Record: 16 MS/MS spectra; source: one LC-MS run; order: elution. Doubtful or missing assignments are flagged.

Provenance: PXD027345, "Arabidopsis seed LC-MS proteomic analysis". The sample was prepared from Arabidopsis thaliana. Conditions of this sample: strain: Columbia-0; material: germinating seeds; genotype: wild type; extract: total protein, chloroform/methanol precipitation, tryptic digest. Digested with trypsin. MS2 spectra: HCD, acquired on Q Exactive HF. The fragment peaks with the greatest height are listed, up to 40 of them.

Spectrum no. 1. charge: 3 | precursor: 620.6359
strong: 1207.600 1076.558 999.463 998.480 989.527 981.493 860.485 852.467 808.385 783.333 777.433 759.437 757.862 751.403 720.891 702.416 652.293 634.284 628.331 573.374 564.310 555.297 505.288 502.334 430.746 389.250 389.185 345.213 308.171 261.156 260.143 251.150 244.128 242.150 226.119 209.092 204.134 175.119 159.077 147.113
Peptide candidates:
* DKTGSYMSETGEAIKNK via the M+1 peak	secure, 99%
Elemental formula: C77H127N21O30S
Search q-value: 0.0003
Assignments:
y1	147.11
TG internal	159.08
b2-H2O	226.12
b2	244.13
y2	261.16
y3	389.25
y8^2	430.75
y4	502.33
y5	573.37
b6-H2O	634.28
b6	652.29
y6	702.42
y14^2	757.86
y7	759.44
b7	783.33
y15^2	808.39
y8	860.49
y9	989.53
y10	1076.56
y11	1207.60

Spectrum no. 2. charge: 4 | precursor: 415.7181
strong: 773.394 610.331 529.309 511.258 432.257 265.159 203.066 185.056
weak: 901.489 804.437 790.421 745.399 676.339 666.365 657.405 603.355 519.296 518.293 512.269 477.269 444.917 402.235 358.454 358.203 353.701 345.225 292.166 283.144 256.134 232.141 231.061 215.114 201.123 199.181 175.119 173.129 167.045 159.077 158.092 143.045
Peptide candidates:
* DDPARADVYKPSLGR	secure, 99%
Elemental formula: C71H114N22O24
Precursor error: +3.4 ppm
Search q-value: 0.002
Assignments:
y1-NH3	158.09
SL-CO internal	173.13
y1	175.12
SL internal	201.12
a2	203.07
y2-NH3	215.11
b2	231.06
y2	232.14
y5^2	265.16
YK internal	292.17
y3	345.23
y13^4	358.20
y13^4 13C	358.45
y4	432.26
y12^3	444.92
y13^3	477.27
y5	529.31
PARADV internal	610.33
y6	657.41

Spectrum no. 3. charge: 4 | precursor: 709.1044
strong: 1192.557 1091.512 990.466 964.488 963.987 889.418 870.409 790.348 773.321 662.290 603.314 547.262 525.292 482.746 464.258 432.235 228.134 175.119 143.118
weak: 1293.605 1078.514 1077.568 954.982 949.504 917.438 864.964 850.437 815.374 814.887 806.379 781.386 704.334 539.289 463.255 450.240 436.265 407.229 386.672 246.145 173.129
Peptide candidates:
* (+57.02)-IGLKHEDNIQPTHTTTTVQDDAWR	favoured, 70%
Assignments:
a1	143.12
y1	175.12
b2	228.13
y6-H2O^2	386.67
y3	432.24
GLKH internal	436.27
b8^2	482.75
b9^2	539.29
y4	547.26
b10^2	603.31
y5	662.29
y6-NH3	773.32
y6	790.35
y14-NH3^2	806.38
y14^2	814.89
b7	850.44
y15-NH3^2	870.41
y7	889.42
b17-H2O^2	963.99
b8	964.49
y8	990.47
b9	1077.57
y9	1091.51
y10	1192.56
y11	1293.61

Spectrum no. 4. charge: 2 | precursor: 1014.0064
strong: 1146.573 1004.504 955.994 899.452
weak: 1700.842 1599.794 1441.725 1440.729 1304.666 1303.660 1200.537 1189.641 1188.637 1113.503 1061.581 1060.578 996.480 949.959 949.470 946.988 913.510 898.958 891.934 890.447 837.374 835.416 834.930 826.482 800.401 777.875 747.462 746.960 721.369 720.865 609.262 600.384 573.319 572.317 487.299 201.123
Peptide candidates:
* DLPTGTHDQ(+0.98)FSPELSRPK via the M+1 peak	probable, 90%
Elemental formula: C88H136N24O31
Assignments:
a2	201.12
y4	487.30
y5	600.38
y12^2	721.37
y14^2	800.40
y7	826.48
b8	837.37
y16-H2O^2	890.45
b16^2	891.93
y16^2	899.45
y8	913.51
y17-H2O^2	946.99
y17^2	955.99
precursor-H2O^2	1004.50
y9	1060.58
y9 13C	1061.58
b10	1113.50
y10	1189.64
b11	1200.54
y11	1304.67
y12	1441.73
y14	1599.79
y15	1700.84

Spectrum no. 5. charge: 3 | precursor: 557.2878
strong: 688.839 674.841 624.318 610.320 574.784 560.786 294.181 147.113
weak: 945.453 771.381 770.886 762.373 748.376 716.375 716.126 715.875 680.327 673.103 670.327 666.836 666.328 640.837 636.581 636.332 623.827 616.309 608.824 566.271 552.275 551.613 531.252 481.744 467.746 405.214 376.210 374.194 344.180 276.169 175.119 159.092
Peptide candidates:
* RATSN(+0.98)RFQWVEFK	probable, 95%
Elemental formula: C76H112N22O21
Precursor error: +2.6 ppm
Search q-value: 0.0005
Assignments:
y1	147.11
W immonium	159.09
y2-H2O	276.17
y2	294.18
b6^2	344.18
y3-H2O	405.21
b8^2	481.74
b5	531.25
precursor-NH3^3	551.61
b9-NH3^2	566.27
b9^2	574.78
b10^2	624.32
b6-NH3	670.33
b11-NH3^2	680.33
b11^2	688.84
y12-H2O^2	748.38
b12^2	762.37
b8-NH3	945.45

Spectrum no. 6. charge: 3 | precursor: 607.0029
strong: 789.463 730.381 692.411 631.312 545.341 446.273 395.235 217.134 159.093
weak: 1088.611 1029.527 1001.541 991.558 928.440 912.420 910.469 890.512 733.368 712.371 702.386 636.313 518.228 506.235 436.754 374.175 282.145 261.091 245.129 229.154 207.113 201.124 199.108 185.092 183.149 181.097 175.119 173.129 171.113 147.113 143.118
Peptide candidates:
* KEMELVPTTPFVSLAR via the M+1 peak	secure, 99%
Elemental formula: C82H136N20O24S
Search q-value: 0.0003
Assignments:
PT-CO internal	171.11
SL-CO internal	173.13
y1	175.12
PT-H2O internal	181.10
PT internal	199.11
SL internal	201.12
PF-CO internal	217.13
PF internal	245.13
EM internal	261.09
MEL internal	374.18
y7^2	395.24
y8-H2O^2	436.75
y4	446.27
b4	518.23
y5	545.34
b5	631.31
y6	692.41
a6	702.39
b6-H2O	712.37
b6	730.38
y7	789.46
y8	890.51
b8-H2O	910.47
y9	991.56
a9	1001.54
b9	1029.53
y10	1088.61

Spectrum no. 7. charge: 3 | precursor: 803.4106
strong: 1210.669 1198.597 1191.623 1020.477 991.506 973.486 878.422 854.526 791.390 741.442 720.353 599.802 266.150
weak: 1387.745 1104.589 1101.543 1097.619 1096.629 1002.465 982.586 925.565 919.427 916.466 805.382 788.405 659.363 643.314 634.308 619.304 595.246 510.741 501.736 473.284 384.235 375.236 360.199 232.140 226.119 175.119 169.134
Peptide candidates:
* EAHQEPLNTPVSLLSATEDVTR via the M+1 peak	secure, 99%
Elemental formula: C102H167N29O38
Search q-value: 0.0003
Assignments:
y1	175.12
y3	375.24
b9-H2O^2	501.74
b9^2	510.74
b5	595.25
b11-H2O^2	599.80
y5	619.30
b12-H2O^2	643.31
y6	720.35
y7	791.39
b7	805.38
y8	878.42
b8	919.43
y9-H2O	973.49
y9	991.51
b9-H2O	1002.47
b9	1020.48
y10	1104.59
y11	1191.62
y13	1387.75

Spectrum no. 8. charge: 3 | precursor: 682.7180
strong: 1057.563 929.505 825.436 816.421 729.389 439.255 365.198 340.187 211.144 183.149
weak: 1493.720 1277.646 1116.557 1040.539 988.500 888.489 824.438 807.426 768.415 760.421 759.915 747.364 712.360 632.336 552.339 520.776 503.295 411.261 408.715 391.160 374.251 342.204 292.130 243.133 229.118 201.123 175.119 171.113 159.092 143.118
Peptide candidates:
* GLVKEPIFSFWLNRNPK via the M+1 peak	favoured, 70%
Assignments:
a2	143.12
W immonium	159.09
b2	171.11
y12^2	759.92
y12^2 13C	760.42
y13^2	824.44
y14^2	888.49
y15-NH3^2	929.51
y8-NH3	1057.56

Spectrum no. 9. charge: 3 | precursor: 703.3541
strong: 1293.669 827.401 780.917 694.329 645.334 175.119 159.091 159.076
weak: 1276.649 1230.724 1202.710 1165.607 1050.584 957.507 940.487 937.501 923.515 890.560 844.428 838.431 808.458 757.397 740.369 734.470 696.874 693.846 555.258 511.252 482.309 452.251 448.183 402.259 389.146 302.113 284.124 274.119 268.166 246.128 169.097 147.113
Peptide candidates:
* SASWDPAVQDIEDLKSFAK via the M+1 peak	secure, 99%
Elemental formula: C94H143N23O32
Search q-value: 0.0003
Assignments:
y1	147.11
b2	159.08
W immonium	159.09
PAV internal	268.17
DPA internal	284.12
SWD internal	389.15
y4	452.25
PAVQD internal	511.25
y12^2	696.87
y14^2	780.92
y7	808.46
y15^2	838.43
y8	937.50
y9	1050.58
y10	1165.61
y11-NH3	1276.65
y11	1293.67

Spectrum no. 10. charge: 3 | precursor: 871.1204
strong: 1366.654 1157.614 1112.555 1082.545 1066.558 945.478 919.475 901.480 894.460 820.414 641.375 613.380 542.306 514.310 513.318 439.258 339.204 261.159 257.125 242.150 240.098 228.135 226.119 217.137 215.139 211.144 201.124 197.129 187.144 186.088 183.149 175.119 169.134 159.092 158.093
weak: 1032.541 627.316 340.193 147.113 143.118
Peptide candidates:
* SKGIDVIAC(+57.02)ISVNDAFVMEAWRK via the M+2 peak	probable, 85%
Elemental formula: C115H185N31O34S2
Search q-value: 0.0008
Assignments:
y1	147.11
W immonium	159.09
y6	820.41
y7-H2O	901.48
y7	919.48
y8	1066.56
y19^2	1112.56
y11	1366.65

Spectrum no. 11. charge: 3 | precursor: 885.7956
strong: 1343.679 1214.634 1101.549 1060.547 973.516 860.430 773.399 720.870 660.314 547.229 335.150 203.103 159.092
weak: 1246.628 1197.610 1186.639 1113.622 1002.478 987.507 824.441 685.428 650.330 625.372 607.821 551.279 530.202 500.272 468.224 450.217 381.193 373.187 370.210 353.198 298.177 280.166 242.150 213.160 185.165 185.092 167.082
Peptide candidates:
* VLFNNVHYNLPPWSISILPDC(+57.02)R via the M+1 peak	secure, 99%
Elemental formula: C123H184N32O32S
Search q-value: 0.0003
Assignments:
W immonium	159.09
a2	185.17
b2	213.16
y2	335.15
PPW internal	381.19
PPWS internal	468.22
y4-NH3	530.20
y4	547.23
b9^2	551.28
b10^2	607.82
y5	660.31
y12^2	720.87
y6	773.40
b7	824.44
y7	860.43
y8	973.52
b8	987.51
y9	1060.55
b9	1101.55
a10	1186.64
b10-NH3	1197.61
b10	1214.63
y10	1246.63
y11	1343.68

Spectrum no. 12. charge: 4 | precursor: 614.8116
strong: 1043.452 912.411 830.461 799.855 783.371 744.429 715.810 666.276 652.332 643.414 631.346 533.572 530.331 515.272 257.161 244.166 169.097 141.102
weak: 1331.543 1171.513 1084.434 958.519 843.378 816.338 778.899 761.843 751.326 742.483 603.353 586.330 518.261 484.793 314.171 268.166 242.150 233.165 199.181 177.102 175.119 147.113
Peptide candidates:
* LLGFAELIPAVC(+57.02)QMEMHPGWR via the M+1 peak	secure, 99%
Elemental formula: C111H171N29O28S3
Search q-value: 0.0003
Assignments:
PA-CO internal	141.10
PA internal	169.10
y1	175.12
a2	199.18
PAV internal	268.17
AEL internal	314.17
y4	515.27
y13^3	533.57
a6	603.35
b6	631.35
y5	652.33
y10^2	666.28
y11^2	715.81
b7	744.43
y12^2	751.33
y6	783.37
y13^2	799.86
y7	912.41
y8	1043.45
y9	1171.51
y10	1331.54

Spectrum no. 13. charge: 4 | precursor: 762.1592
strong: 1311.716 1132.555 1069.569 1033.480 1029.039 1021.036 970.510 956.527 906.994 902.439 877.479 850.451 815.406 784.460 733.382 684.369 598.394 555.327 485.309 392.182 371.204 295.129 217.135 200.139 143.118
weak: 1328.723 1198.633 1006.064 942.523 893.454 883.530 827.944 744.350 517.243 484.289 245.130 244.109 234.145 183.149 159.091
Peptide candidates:
* KATAIIGEVADELKMELVVMSMEAIHSK via the M+2 peak	secure, 99%
Elemental formula: C132H227N33O42S3
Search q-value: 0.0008
Assignments:
b2	200.14
y2	234.15
y3	371.20
y4	484.29
b5	485.31
y9^2	517.24
y5	555.33
b6	598.39
y6	684.37
b8	784.46
y7	815.41
b16^2	850.45
b9	883.53
y8	902.44
b17^2	906.99
b18^2	956.53
b19^2	1006.06
y9	1033.48
y10	1132.56
b12	1198.63
b13	1311.72

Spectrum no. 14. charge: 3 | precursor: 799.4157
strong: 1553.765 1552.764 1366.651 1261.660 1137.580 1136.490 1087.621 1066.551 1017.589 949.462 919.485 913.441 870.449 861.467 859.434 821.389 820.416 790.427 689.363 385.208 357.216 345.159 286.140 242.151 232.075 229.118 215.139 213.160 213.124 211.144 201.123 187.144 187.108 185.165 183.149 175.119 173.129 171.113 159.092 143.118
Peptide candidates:
* GIDVIAC(+57.02)ISVNDAFVMEAWRK via the M+2 peak	probable, 90%
Elemental formula: C106H168N28O31S2
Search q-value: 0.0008
Assignments:
a2	143.12
W immonium	159.09
b2	171.11
IS-CO internal	173.13
VI-CO internal	185.17
SV internal	187.11
IS internal	201.12
VI internal	213.16
ID internal	229.12
AC(+57.02) internal	232.08
b3	286.14
IAC(+57.02) internal	345.16
a4	357.22
b4	385.21
y5	689.36
y6	820.42
y15^2	913.44
y7	919.49
y8	1066.55
y9	1137.58
y11	1366.65
y13	1552.76
y13 13C	1553.77

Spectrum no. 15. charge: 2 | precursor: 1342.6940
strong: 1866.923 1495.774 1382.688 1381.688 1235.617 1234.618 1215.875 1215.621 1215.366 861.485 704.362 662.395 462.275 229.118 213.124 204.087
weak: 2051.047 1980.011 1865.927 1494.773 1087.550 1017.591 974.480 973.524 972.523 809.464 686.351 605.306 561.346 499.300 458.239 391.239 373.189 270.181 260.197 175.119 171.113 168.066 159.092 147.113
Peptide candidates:
* GIVESFAIDQQLFFDYFTVAMIK via the M+2 peak	probable, 90%
Elemental formula: C128H188N26O35S
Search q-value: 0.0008
Assignments:
y1	147.11
b2	171.11
y2	260.20
b3	270.18
y3	391.24
y4	462.28
y5	561.35
y6	662.40
b7-H2O	686.35
b7	704.36
y7	809.46
y8	972.52
y8 13C	973.52
y9	1087.55
y10	1234.62
y10 13C	1235.62
y11	1381.69
y11 13C	1382.69
y12	1494.77
y12 13C	1495.77
y15	1865.93
y15 13C	1866.92

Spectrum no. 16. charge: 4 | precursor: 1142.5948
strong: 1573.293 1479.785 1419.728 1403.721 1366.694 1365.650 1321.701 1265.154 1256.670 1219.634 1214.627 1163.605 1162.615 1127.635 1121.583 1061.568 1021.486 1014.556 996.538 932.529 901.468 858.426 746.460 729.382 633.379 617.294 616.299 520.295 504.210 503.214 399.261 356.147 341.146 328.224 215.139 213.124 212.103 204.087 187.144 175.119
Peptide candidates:
* TLLAPEEFLLEYPNEYITSVELNYDKIFGTEGEIITMLR via the M+3 peak	secure, 98%
Elemental formula: C210H323N45O66S
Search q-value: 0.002
Assignments:
y1	175.12
a2	187.14
PN internal	212.10
b2	215.14
b3	328.22
PNE internal	341.15
PEE internal	356.15
b4	399.26
PEEF internal	503.21
EYPN internal	504.21
y4	520.30
PEEFL internal	616.30
PNEYI internal	617.29
y5	633.38
PEEFLL internal	729.38
y6	746.46
b8	901.47
y8	932.53
b9-H2O	996.54
b9	1014.56
y9	1061.57
y19^2	1121.58
b10	1127.64
y10	1162.62
y21^2	1214.63
y11	1219.63
b11	1256.67
y22^2	1265.15
y23^2	1321.70
y12	1366.69
b12	1419.73
y13	1479.79
y27^2	1573.29